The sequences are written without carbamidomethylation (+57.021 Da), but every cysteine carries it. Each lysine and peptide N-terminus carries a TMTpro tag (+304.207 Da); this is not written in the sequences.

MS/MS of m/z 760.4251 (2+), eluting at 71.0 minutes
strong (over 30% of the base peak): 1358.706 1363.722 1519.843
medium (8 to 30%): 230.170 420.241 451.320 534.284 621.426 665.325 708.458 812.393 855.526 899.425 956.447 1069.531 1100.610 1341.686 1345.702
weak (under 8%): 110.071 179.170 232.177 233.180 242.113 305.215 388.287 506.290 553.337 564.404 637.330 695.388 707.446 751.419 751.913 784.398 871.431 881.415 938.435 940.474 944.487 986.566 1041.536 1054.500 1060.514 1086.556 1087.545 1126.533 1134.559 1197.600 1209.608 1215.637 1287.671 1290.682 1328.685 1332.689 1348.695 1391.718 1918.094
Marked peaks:
451.320 → y1 +K
564.404 → y2 +L
621.426 → y3 +G
708.458 → y4 +S
855.526 → y5 +F
986.566 → y6 +M
1100.610 → y7 +N
420.241 → b1 +D
534.284 → b2 +N
665.325 → b3 +M
812.393 → b4 +F
899.425 → b5 +S
956.447 → b6 +G
1069.531 → b7 +L
881.415 → b5-H2O
938.435 → b6-H2O
506.290 → a2
637.330 → a3
784.398 → a4
871.431 → a5
1041.536 → a7
751.419 → parent-H2O²⁺
751.913 → parent-NH3²⁺
1519.843 → parent
305.215 → whole tag
Top hit: DNMFSGLK (confidence 99%)
PTMs: only the fixed ones | Precursor mass error: -0.3 ppm | Explained intensity: 57% | Precursor neutral mass: 1518.836 Da | Residues whose order the peaks leave open: none

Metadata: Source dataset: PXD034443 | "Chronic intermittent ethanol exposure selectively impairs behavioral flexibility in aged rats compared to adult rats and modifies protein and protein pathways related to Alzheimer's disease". This sample is of Rattus norvegicus origin. Sample details: material: hippocampus; time: young adult (8 weeks old at start); tmt mix: ethanol gavage and water gavage rats; fraction: 10. The digesting enzyme was trypsin. The mass spectrometer used for acquisition was Q Exactive HF.